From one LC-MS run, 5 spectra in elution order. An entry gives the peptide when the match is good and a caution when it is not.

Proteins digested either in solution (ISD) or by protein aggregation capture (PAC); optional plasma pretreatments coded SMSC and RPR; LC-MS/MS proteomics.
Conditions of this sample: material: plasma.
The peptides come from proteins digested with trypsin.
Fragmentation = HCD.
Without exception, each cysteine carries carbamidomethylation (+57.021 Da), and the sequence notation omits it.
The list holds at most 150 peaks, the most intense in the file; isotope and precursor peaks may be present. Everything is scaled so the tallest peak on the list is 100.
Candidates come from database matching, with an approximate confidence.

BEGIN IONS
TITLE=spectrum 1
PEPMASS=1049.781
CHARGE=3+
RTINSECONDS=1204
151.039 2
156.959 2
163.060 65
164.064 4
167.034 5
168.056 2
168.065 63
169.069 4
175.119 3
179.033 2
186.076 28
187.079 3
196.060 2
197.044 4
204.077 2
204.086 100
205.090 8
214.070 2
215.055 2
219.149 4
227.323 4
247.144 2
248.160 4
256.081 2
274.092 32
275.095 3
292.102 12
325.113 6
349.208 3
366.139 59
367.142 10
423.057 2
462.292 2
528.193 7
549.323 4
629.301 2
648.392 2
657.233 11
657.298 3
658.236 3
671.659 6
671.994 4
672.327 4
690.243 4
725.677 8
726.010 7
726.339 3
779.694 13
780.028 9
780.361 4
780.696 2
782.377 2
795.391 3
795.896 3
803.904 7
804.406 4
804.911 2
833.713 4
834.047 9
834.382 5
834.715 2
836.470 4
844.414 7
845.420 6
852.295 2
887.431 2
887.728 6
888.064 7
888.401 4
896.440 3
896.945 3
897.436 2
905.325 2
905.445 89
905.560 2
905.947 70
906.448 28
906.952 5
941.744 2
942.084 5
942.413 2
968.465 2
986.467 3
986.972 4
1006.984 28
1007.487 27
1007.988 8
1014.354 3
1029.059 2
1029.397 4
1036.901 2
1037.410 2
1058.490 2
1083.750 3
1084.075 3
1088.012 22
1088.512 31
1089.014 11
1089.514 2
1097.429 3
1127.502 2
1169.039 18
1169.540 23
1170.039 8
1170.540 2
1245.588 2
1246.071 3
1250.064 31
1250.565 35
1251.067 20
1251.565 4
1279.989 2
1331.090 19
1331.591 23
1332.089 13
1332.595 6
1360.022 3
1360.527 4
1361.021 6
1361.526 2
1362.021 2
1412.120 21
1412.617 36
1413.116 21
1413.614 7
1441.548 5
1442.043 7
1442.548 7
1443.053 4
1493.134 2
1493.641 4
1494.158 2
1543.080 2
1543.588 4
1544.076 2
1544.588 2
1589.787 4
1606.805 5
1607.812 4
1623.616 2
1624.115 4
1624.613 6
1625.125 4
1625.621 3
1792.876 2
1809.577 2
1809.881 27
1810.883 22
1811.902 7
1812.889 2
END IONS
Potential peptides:
  FVEGSHNSTVSLTTK with an N-glycan of about 1541 Da, composition not settled [0.90]
Labelled peaks:
168.065,HexNAc-2H2O
169.069,HexNAc-2H2O iso1
186.076,HexNAc-H2O
187.079,HexNAc-H2O iso1
204.086,HexNAc
205.090,HexNAc iso1
219.149,a2
247.144,b2
248.160,y2
349.208,y3
366.139,HexHexNAc
367.142,HexHexNAc iso1
462.292,y4
528.193,Hex2HexNAc
549.323,y5
629.301,a6
648.392,y6
657.298,b6
671.659,Y2+++
671.994,Y2+++ iso1
672.327,Y2+++ iso2
725.677,Y3+++
726.010,Y3+++ iso1
726.339,Y3+++ iso2
779.694,Y4+++
780.028,Y4+++ iso1
780.361,Y4+++ iso2
780.696,Y4+++ iso3
803.904,Y0++
804.406,Y0++ iso1
804.911,Y0++ iso2
833.713,Y5+++
834.047,Y5+++ iso1
834.382,Y5+++ iso2
834.715,Y5+++ iso3
836.470,y8
905.445,Y1++
905.947,Y1++ iso1
906.448,Y1++ iso2
906.952,Y1++ iso3
1006.984,Y2++
1007.487,Y2++ iso1
1007.988,Y2++ iso2
1058.490,b10
1088.012,Y3++
1088.512,Y3++ iso1
1089.014,Y3++ iso2
1089.514,Y3++ iso3
1127.502,b11-H2O
1169.039,Y4++
1169.540,Y4++ iso1
1170.039,Y4++ iso2
1170.540,Y4++ iso3
1250.064,Y5++
1250.565,Y5++ iso1
1251.067,Y5++ iso2
1251.565,Y5++ iso3
1606.805,Y0
1607.812,Y0 iso1
1809.881,Y1
1810.883,Y1 iso1
1811.902,Y1 iso2

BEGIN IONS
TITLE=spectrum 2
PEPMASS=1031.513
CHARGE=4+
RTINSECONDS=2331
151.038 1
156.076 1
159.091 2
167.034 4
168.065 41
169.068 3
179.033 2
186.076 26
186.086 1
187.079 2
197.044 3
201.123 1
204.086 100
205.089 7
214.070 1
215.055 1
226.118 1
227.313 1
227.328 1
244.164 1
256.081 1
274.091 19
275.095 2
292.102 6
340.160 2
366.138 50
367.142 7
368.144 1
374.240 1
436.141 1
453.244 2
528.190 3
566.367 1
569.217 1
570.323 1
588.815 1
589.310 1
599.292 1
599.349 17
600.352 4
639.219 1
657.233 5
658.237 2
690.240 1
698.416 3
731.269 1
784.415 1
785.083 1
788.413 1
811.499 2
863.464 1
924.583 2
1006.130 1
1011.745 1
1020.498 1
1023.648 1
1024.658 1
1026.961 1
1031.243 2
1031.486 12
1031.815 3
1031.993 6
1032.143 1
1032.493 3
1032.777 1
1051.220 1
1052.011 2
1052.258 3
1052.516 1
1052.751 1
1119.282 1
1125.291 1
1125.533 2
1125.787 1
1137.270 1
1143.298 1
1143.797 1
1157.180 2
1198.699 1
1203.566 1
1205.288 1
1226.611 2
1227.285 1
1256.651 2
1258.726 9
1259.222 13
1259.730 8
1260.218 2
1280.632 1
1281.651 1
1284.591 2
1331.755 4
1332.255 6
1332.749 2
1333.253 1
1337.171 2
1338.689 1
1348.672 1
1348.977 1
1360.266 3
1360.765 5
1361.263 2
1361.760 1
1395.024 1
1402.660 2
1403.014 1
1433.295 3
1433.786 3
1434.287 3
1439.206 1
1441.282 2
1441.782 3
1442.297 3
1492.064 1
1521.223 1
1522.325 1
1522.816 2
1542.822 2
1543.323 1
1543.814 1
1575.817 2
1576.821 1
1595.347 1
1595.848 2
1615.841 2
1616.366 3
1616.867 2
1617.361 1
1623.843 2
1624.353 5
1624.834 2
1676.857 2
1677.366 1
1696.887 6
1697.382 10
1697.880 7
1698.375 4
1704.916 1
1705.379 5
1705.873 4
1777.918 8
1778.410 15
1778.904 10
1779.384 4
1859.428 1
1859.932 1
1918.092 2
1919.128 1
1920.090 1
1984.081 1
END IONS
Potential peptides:
  VGQLQLSHNLSLVILVPQNLK plus an N-glycan near 1810 Da; its composition is open [0.90]
Labelled peaks:
168.065,HexNAc-2H2O
169.068,HexNAc-2H2O iso1
186.076,HexNAc-H2O
186.086,int. GQ
187.079,HexNAc-H2O iso1
201.123,int. LS
204.086,HexNAc
205.089,HexNAc iso1
226.118,int. PQ
340.160,int. PQN
366.138,HexHexNAc
367.142,HexHexNAc iso1
368.144,HexHexNAc iso2
374.240,y3
453.244,int. PQNL
528.190,Hex2HexNAc
589.310,b11++
599.349,y5
600.352,y5 iso1
698.416,y6
811.499,y7
924.583,y8
1023.648,y9
1024.658,y9 iso1
1157.180,Y0++
1258.726,Y1++
1259.222,Y1++ iso1
1259.730,Y1++ iso2
1331.755,Y1+Fuc++
1332.255,Y1+Fuc++ iso1
1332.749,Y1+Fuc++ iso2
1333.253,Y1+Fuc++ iso3
1360.266,Y2++
1360.765,Y2++ iso1
1361.263,Y2++ iso2
1361.760,Y2++ iso3
1433.295,Y2+Fuc++
1433.786,Y2+Fuc++ iso1
1434.287,Y2+Fuc++ iso2
1441.282,Y3++
1441.782,Y3++ iso1

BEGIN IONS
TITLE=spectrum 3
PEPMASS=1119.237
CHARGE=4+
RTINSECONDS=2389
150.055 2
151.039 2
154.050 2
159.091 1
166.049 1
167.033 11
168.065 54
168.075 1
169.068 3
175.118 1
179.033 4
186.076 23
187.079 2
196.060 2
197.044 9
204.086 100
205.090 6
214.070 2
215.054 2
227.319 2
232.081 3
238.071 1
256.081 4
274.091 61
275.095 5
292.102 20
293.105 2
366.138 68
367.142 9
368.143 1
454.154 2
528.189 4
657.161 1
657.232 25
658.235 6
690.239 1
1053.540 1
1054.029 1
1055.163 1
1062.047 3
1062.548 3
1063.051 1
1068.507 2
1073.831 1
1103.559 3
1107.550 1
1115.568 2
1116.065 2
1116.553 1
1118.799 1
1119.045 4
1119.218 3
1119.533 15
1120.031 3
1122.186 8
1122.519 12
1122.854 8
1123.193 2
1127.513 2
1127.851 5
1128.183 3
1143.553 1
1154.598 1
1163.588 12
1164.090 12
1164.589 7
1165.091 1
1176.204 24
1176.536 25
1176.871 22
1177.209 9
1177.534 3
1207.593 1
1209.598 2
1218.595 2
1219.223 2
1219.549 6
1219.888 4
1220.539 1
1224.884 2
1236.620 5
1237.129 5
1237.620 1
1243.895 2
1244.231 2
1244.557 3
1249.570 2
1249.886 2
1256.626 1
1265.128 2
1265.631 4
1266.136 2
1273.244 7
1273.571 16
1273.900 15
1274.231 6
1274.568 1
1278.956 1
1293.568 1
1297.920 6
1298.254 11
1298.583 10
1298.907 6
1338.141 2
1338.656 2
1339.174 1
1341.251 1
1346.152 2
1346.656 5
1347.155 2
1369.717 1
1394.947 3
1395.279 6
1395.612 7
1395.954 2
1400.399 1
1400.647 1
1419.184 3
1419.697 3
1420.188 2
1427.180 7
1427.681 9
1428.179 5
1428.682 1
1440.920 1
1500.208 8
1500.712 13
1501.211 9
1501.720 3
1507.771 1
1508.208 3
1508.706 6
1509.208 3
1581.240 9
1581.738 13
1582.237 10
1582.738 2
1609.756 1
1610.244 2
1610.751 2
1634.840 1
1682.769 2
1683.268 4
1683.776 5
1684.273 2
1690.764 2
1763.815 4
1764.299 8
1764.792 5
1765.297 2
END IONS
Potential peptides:
  VDKDLQSLEDILHQVEN[Glycan:HexNAc4Hex5Fuc1NeuAc2]K [0.90]
Formula: C181H297N31O98
Share of listed intensity explained: 51%
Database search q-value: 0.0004
Labelled peaks:
168.065,HexNAc-2H2O
169.068,HexNAc-2H2O iso1
186.076,HexNAc-H2O
187.079,HexNAc-H2O iso1
204.086,HexNAc
205.090,HexNAc iso1
274.091,NeuAc-H2O
275.095,NeuAc-H2O iso1
292.102,NeuAc
293.105,NeuAc iso1
366.138,HexHexNAc
367.142,HexHexNAc iso1
368.143,HexHexNAc iso2
528.189,Hex2HexNAc
657.232,HexHexNAcNeuAc
658.235,HexHexNAcNeuAc iso1
1062.047,Y0++
1062.548,Y0++ iso1
1063.051,Y0++ iso2
1143.553,b10
1163.588,Y1++
1164.090,Y1++ iso1
1164.589,Y1++ iso2
1165.091,Y1++ iso3
1207.593,y10-NH3
1236.620,Y1+Fuc++
1237.129,Y1+Fuc++ iso1
1237.620,Y1+Fuc++ iso2
1256.626,b11
1265.128,Y2++
1265.631,Y2++ iso1
1266.136,Y2++ iso2
1346.152,Y3++
1346.656,Y3++ iso1
1347.155,Y3++ iso2
1369.717,b12
1427.180,Y4++
1427.681,Y4++ iso1
1428.179,Y4++ iso2
1428.682,Y4++ iso3
1508.208,Y5++
1508.706,Y5++ iso1
1509.208,Y5++ iso2
1634.840,b14

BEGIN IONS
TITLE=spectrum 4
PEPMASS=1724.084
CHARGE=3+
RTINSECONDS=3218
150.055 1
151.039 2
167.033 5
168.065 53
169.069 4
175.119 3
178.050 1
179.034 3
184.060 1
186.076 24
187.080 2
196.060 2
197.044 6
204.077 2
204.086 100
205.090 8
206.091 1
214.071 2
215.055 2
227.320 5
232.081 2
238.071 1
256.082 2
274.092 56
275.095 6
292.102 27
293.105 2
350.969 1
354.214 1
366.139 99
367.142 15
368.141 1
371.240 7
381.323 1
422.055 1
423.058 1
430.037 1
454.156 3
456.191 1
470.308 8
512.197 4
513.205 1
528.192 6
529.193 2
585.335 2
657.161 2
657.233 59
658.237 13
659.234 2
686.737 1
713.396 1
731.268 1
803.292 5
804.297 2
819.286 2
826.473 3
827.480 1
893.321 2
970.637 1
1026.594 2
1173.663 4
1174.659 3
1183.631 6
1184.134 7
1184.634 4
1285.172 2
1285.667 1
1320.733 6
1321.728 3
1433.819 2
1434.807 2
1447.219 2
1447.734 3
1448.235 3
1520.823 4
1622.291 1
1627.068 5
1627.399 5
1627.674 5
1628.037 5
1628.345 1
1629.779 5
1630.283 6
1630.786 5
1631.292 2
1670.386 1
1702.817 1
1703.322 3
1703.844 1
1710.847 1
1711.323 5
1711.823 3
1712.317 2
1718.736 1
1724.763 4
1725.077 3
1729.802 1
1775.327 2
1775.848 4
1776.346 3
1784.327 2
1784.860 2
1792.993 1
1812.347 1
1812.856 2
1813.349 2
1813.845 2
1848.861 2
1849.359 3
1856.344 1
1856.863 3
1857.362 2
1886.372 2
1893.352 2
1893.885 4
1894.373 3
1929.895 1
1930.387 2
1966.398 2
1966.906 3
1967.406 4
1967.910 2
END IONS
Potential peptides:
  VSN[Glycan:HexNAc5Hex6Fuc1NeuAc3]QTLSLFFTVLQDVPVR [0.90]
Formula: C214H345N33O112
Share of listed intensity explained: 74%
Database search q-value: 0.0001
Labelled peaks:
168.065,HexNAc-2H2O
169.069,HexNAc-2H2O iso1
175.119,y1
186.076,HexNAc-H2O
187.080,HexNAc-H2O iso1
204.086,HexNAc
205.090,HexNAc iso1
206.091,HexNAc iso2
274.092,NeuAc-H2O
275.095,NeuAc-H2O iso1
292.102,NeuAc
293.105,NeuAc iso1
354.214,y3-NH3
366.139,HexHexNAc
367.142,HexHexNAc iso1
371.240,y3
470.308,y4
512.197,HexHexNAcFuc
513.205,HexHexNAcFuc iso1
528.192,Hex2HexNAc
529.193,Hex2HexNAc iso1
585.335,y5
657.233,HexHexNAcNeuAc
658.237,HexHexNAcNeuAc iso1
659.234,HexHexNAcNeuAc iso2
713.396,y6
826.473,y7
827.480,y7 iso1
1026.594,y9
1173.663,y10
1174.659,y10 iso1
1183.631,Y1++
1184.134,Y1++ iso1
1184.634,Y1++ iso2
1285.172,Y2++
1285.667,Y2++ iso1
1320.733,y11
1321.728,y11 iso1
1433.819,y12
1447.219,Y4++

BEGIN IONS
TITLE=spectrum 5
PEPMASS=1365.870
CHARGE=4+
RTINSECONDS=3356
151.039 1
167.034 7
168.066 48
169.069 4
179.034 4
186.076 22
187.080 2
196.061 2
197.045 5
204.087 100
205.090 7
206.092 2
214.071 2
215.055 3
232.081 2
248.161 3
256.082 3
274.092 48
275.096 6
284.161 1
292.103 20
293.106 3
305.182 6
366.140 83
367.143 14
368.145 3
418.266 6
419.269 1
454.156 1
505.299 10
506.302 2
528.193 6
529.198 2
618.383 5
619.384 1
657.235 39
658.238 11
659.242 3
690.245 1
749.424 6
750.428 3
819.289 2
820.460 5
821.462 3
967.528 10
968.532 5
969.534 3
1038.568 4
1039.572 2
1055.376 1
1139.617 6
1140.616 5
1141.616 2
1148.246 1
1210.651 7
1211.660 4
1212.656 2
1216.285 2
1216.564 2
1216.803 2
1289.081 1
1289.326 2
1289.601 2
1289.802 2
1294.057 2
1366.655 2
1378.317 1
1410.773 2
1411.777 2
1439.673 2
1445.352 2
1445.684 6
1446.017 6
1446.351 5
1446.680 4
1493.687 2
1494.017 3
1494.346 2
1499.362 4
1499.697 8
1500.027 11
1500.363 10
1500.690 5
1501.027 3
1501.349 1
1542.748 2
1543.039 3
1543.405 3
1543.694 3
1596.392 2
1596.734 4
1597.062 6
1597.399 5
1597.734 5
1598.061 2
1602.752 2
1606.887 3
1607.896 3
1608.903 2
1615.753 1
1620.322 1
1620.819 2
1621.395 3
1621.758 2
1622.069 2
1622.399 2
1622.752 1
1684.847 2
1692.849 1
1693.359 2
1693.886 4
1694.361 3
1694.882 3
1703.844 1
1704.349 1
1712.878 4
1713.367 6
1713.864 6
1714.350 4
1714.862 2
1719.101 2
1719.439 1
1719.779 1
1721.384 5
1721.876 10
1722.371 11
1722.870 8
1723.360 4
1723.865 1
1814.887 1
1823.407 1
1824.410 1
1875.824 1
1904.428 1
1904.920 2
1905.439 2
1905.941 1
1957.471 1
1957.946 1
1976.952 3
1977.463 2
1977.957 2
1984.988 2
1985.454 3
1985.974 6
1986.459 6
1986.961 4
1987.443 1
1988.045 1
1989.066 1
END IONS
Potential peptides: none found